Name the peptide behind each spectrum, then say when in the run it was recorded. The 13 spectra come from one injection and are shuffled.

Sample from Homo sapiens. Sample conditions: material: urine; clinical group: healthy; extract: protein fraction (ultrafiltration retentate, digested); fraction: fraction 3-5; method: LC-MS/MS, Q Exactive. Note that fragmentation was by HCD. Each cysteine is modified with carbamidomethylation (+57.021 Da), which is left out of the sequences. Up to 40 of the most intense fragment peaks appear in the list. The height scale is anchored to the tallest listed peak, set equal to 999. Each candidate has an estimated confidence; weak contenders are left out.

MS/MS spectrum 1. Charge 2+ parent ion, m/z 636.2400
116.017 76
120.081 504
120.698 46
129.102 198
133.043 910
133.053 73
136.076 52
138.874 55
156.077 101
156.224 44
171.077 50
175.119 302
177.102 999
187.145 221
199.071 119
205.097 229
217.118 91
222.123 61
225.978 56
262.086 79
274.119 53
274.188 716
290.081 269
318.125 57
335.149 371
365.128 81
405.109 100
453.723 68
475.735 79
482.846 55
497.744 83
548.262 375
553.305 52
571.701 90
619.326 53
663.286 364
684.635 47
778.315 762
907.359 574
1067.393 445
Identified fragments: 175.119 = y1; 335.149 = y2; 548.262 = y4; 663.286 = y5; 778.315 = y6; 907.359 = y7; 1067.393 = y8; 205.097 = b2; 365.128 = b3; 318.125 = y2-NH3; 177.102 = a2; 262.086 = int(CE-CO); 290.081 = int(CE); 405.109 = int(CED); 120.081 = immonium F; 133.043 = immonium C(cam)
Top hit: GFCEDDNVCR
Confidence: 0.99
Eluted at 18.6 min

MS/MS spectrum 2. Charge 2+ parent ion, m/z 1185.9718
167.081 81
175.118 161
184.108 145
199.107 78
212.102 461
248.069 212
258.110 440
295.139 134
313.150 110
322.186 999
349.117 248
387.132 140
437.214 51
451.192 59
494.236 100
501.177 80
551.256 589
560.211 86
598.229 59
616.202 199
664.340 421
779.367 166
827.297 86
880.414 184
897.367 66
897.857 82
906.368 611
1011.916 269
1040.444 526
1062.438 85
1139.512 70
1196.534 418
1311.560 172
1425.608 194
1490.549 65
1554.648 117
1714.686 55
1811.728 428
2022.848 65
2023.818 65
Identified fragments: 175.118 = y1; 322.186 = y2; 437.214 = y3; 494.236 = y4; 551.256 = y5; 664.340 = y6; 779.367 = y7; 880.414 = y8; 1040.444 = y9; 1139.512 = y10; 1196.534 = y11; 1311.560 = y12; 1425.608 = y13; 1554.648 = y14; 1714.686 = y15; 1811.728 = y16; 906.368 = y16++; 1011.916 = y18++; 1062.438 = y19++; 248.069 = b2; 349.117 = b3; 560.211 = b5; 897.367 = y16-H2O++; 897.857 = y16-NH3++; 184.108 = int(PN-CO); 199.107 = int(TP); 212.102 = int(PN); 295.139 = int(TPN-H2O); 313.150 = int(TPN); 387.132 = int(PCE); 501.177 = int(NPCE); 598.229 = int(PNPCE); 616.202 = int(PCEND)
Top hit: SCTPNPCENDGVCTDIGGDFR
Confidence: 0.99
Eluted at 28.9 min

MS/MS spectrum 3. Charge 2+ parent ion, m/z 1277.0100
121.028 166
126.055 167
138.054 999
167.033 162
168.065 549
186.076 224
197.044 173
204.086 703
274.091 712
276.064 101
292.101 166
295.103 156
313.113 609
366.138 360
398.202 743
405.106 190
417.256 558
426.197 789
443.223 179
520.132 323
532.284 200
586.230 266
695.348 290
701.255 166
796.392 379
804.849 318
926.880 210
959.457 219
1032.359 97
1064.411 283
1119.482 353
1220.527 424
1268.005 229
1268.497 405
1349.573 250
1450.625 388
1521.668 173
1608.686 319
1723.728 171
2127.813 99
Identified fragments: 417.256 = y3; 532.284 = y4; 695.348 = y5; 796.392 = y6; 959.457 = y7; 1119.482 = y8; 1220.527 = y9; 1349.573 = y10; 1450.625 = y11; 1521.668 = y12; 1608.686 = y13; 804.849 = y13++; 1723.728 = y14; 926.880 = y15++; 2127.813 = y17; 1064.411 = y17++; 313.113 = b3; 426.197 = b4; 586.230 = b5; 701.255 = b6; 1032.359 = b9; 295.103 = b3-H2O; 398.202 = a4; 1268.005 = precursor-H2O++; 1268.497 = precursor-NH3++; 276.064 = int(CD); 405.106 = int(CDE); 520.132 = int(CDED)
Top hit: (-17.03)-QSNICDEDSATETCYTYDRNK
Confidence: 0.99
Eluted at 23.0 min

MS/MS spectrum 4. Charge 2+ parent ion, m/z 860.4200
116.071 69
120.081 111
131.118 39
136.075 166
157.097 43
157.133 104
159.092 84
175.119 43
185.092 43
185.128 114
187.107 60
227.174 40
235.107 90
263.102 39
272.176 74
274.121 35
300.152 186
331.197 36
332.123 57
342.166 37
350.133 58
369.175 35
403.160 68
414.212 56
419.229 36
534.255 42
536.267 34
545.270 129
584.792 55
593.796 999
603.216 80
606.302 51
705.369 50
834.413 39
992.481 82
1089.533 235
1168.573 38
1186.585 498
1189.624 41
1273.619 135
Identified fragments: 175.119 = y1; 606.302 = y5; 705.369 = y6; 834.413 = y7; 992.481 = y9; 1089.533 = y10; 545.270 = y10++; 1186.585 = y11; 593.796 = y11++; 1273.619 = y12; 185.128 = b2; 300.152 = b3; 534.255 = b5; 536.267 = y10-H2O++; 1168.573 = y11-H2O; 584.792 = y11-H2O++; 157.133 = a2; 157.097 = int(SP-CO); 185.092 = int(SP); 187.107 = int(VS); 235.107 = int(FS); 263.102 = int(DF); 274.121 = int(LC); 332.123 = int(DFS-H2O); 350.133 = int(DFS); 120.081 = immonium F
Top hit: ALDFSPPGTEVSALCR
Confidence: 0.99
Eluted at 34.8 min

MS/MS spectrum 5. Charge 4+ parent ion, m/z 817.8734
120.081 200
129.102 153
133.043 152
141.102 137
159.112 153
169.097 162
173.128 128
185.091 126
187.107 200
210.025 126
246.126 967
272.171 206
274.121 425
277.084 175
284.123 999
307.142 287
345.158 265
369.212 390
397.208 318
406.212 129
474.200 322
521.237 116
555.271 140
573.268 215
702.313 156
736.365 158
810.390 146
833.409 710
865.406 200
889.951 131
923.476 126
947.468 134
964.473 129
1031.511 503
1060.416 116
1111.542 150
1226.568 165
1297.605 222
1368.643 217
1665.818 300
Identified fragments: 307.142 = y2; 406.212 = y3; 521.237 = y4; 736.365 = y6; 246.126 = y6+++; 865.406 = y7; 964.473 = y8; 1111.542 = y9; 1226.568 = y10; 1297.605 = y11; 1368.643 = y12; 1665.818 = y15; 833.409 = y15++; 889.951 = y16++; 947.468 = y17++; 1031.511 = y19++; 274.121 = b2; 345.158 = b3; 474.200 = b4; 573.268 = b5; 702.313 = b6; 1060.416 = b9; 129.102 = y1-H2O; 133.043 = a1; 141.102 = int(PA-CO); 169.097 = int(PA); 185.091 = int(PS); 277.084 = int(EM(+15.99)); 284.123 = int(PAD); 369.212 = int(PSLA); 397.208 = int(PADL); 120.081 = immonium F
Top hit: CIAEVENDEM(+15.99)PADLPSLAADFVESKDVCK
Confidence: 0.99
Eluted at 43.4 min

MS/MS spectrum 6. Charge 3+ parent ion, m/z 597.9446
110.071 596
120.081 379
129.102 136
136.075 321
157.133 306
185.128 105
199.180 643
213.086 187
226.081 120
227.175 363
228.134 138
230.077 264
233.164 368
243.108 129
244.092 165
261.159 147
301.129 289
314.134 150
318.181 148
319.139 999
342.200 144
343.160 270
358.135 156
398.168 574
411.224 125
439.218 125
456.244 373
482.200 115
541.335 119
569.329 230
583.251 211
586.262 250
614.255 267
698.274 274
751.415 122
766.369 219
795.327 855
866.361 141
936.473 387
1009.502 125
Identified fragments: 319.139 = y2; 482.200 = y3; 583.251 = y4; 698.274 = y5; 795.327 = y6; 398.168 = y6++; 866.361 = y7; 227.175 = b2; 342.200 = b3; 456.244 = b4; 569.329 = b5; 301.129 = y2-H2O; 439.218 = b4-NH3; 199.180 = a2; 541.335 = a5; 213.086 = int(PD); 228.134 = int(NL); 230.077 = int(DN); 243.108 = int(NQ); 244.092 = int(QD); 314.134 = int(PDT); 343.160 = int(LDN); 358.135 = int(NQD); 614.255 = int(PDTYH); 110.071 = immonium H; 136.075 = immonium Y
Top hit: LLDNLNQDAPDTYHY
Confidence: 0.99
Eluted at 31.3 min

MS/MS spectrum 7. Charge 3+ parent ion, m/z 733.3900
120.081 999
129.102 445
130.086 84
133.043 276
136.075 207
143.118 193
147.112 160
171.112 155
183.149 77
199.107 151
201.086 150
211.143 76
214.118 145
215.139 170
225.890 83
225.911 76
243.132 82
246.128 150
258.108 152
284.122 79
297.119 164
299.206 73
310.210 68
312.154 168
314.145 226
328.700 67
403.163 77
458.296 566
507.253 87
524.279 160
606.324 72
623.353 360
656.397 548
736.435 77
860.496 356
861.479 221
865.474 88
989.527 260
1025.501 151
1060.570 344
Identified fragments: 147.112 = y1; 458.296 = y4; 656.397 = y6; 328.700 = y6++; 860.496 = y8; 989.527 = y9; 1060.570 = y10; 314.145 = b3; 524.279 = b5; 623.353 = b6; 736.435 = b7; 865.474 = b8; 1025.501 = b9; 129.102 = y1-H2O; 130.086 = y1-NH3; 297.119 = b3-NH3; 507.253 = b5-NH3; 606.324 = b6-NH3; 171.112 = int(PT-CO); 183.149 = int(PL-CO); 199.107 = int(PT); 201.086 = int(AE); 211.143 = int(PL); 215.139 = int(TI); 243.132 = int(LE); 258.108 = int(AEG); 310.210 = int(PLV); 403.163 = int(LEC); 120.081 = immonium F; 133.043 = immonium C(cam)
Top hit: QGQPLVLECIAEGFPTPTIK
Confidence: 0.99
Eluted at 46.9 min

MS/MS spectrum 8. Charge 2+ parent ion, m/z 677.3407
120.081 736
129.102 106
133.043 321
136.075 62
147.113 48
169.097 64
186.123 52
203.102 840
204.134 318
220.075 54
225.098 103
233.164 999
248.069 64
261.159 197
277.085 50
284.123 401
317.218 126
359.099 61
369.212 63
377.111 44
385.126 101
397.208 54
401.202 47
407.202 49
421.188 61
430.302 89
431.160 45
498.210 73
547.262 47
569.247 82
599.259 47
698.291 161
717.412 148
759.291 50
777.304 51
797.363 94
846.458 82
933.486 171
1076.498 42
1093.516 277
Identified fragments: 147.113 = y1; 204.134 = y2; 317.218 = y3; 430.302 = y4; 717.412 = y7; 846.458 = y8; 933.486 = y9; 1093.516 = y10; 547.262 = y10++; 261.159 = b2; 421.188 = b3; 129.102 = y1-H2O; 186.123 = y2-H2O; 1076.498 = y10-NH3; 233.164 = a2; 220.075 = int(CS-CO); 248.069 = int(CS); 359.099 = int(CSE-H2O); 377.111 = int(CSE); 401.202 = int(GTEL); 120.081 = immonium F; 133.043 = immonium C(cam)
Top hit: FICSEGTELIGK
Confidence: 0.99
Eluted at 28.9 min

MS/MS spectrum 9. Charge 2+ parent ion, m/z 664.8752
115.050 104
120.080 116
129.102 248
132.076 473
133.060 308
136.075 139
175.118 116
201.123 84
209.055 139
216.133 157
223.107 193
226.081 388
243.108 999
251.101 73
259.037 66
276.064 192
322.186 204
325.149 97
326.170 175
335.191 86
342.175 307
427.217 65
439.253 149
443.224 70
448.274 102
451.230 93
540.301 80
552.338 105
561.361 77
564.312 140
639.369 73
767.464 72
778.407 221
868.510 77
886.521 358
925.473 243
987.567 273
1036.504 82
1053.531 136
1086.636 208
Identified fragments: 335.191 = y3; 448.274 = y4; 561.361 = y5; 886.521 = y8; 987.567 = y9; 1086.636 = y10; 243.108 = b2; 342.175 = b3; 443.224 = b4; 868.510 = y8-H2O; 226.081 = b2-NH3; 325.149 = b3-NH3; 201.123 = int(VT); 216.133 = int(SK); 326.170 = int(PLD); 427.217 = int(TPLD); 439.253 = int(PLDI); 552.338 = int(PLDIL); 639.369 = int(PLDILS)
Top hit: NQVTPLDILSKT
Confidence: 0.99
Eluted at 39.7 min

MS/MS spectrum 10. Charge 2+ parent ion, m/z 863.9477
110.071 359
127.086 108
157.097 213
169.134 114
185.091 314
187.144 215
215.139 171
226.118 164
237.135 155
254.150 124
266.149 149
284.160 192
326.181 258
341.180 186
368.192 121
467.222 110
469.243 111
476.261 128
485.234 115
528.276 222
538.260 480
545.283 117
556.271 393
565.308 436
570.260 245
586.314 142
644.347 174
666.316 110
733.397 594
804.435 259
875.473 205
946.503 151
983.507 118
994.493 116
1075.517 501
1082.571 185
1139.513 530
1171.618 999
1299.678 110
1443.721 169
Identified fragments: 326.181 = y3; 565.308 = y6; 733.397 = y8; 804.435 = y9; 875.473 = y10; 946.503 = y11; 1171.618 = y13; 586.314 = y13++; 1299.678 = y15; 1443.721 = y17; 185.091 = b2; 284.160 = b3; 341.180 = b4; 485.234 = b6; 556.271 = b7; 994.493 = b12; 266.149 = b3-H2O; 467.222 = b6-H2O; 538.260 = b7-H2O; 157.097 = a2; 528.276 = a7; 226.118 = int(PQ); 237.135 = int(HV); 254.150 = int(PVG); 368.192 = int(APQA); 469.243 = int(PVGSGA); 476.261 = int(PAAHV); 545.283 = int(PAPAAH); 110.071 = immonium H
Top hit: SPVGSGAPQAAAPAPAAHVA
Confidence: 0.99
Eluted at 21.4 min

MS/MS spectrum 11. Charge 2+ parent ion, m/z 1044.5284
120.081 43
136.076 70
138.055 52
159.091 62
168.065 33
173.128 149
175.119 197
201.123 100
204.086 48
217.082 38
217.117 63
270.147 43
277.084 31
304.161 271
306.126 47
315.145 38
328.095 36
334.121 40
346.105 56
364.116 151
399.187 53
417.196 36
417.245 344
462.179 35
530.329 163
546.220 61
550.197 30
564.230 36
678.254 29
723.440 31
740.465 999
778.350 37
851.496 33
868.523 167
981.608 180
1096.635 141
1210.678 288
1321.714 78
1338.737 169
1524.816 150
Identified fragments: 175.119 = y1; 304.161 = y2; 417.245 = y3; 530.329 = y4; 740.465 = y6; 868.523 = y7; 981.608 = y8; 1096.635 = y9; 1210.678 = y10; 1338.737 = y11; 1524.816 = y12; 201.123 = b2; 417.196 = b4; 564.230 = b5; 723.440 = y6-NH3; 851.496 = y7-NH3; 1321.714 = y11-NH3; 270.147 = b3-H2O; 399.187 = b4-H2O; 546.220 = b5-H2O; 173.128 = a2; 217.082 = int(SE); 277.084 = int(EM(+15.99)); 306.126 = int(M(+15.99)W-CO); 315.145 = int(WQ); 334.121 = int(M(+15.99)W); 346.105 = int(SEM(+15.99)-H2O); 364.116 = int(SEM(+15.99)); 462.179 = int(M(+15.99)WQ); 550.197 = int(SEM(+15.99)W); 159.091 = immonium W
Top hit: SISEM(+15.99)WQNDLQPLLIER
Confidence: 0.99
Eluted at 43.7 min

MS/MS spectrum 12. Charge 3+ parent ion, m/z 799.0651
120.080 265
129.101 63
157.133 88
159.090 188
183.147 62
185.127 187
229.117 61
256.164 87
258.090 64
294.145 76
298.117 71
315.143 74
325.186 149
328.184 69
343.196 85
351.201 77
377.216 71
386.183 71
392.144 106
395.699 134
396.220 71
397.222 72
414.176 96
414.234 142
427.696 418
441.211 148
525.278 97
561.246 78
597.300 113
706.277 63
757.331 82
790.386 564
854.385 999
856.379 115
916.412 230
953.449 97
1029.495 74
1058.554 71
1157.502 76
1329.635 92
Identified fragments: 294.145 = y2; 441.211 = y3; 597.300 = y5; 757.331 = y6; 854.385 = y7; 427.696 = y7++; 953.449 = y8; 185.127 = b2; 256.164 = b3; 343.196 = b4; 414.234 = b5; 1329.635 = b12; 129.101 = y1-H2O; 377.216 = y3-CH4SO; 790.386 = y7-CH4SO; 395.699 = y7-CH4SO++; 325.186 = b4-H2O; 396.220 = b5-H2O; 157.133 = a2; 229.117 = int(DL); 258.090 = int(PC); 315.143 = int(WQ); 328.184 = int(DLV); 392.144 = int(FED); 397.222 = int(PIW); 414.176 = int(VPCG); 525.278 = int(PIWQ); 561.246 = int(PCGVF); 120.080 = immonium F; 159.090 = immonium W
Top hit: LAASAPIWQFEDLVPCGVFM(+15.99)K
Confidence: 0.99
Eluted at 51.5 min

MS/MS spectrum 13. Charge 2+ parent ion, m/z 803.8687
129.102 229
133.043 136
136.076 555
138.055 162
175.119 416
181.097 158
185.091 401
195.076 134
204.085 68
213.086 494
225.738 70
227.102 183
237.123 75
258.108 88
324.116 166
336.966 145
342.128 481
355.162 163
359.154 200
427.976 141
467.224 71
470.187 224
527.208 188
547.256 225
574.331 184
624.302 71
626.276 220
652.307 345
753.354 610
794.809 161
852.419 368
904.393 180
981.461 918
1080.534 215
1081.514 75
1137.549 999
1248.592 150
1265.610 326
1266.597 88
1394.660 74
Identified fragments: 175.119 = y1; 467.224 = y3; 652.307 = y5; 753.354 = y6; 852.419 = y7; 981.461 = y8; 1080.534 = y9; 1137.549 = y10; 1265.610 = y11; 1394.660 = y12; 213.086 = b2; 342.128 = b3; 470.187 = b4; 527.208 = b5; 626.276 = b6; 1248.592 = y11-NH3; 624.302 = y11-H2O++; 195.076 = b2-H2O; 324.116 = b3-H2O; 185.091 = a2; 227.102 = int(PE); 258.108 = int(EQ); 355.162 = int(PEQ); 136.076 = immonium Y
Top hit: DPEQGVEVTGQYER
Confidence: 0.99
Eluted at 21.7 min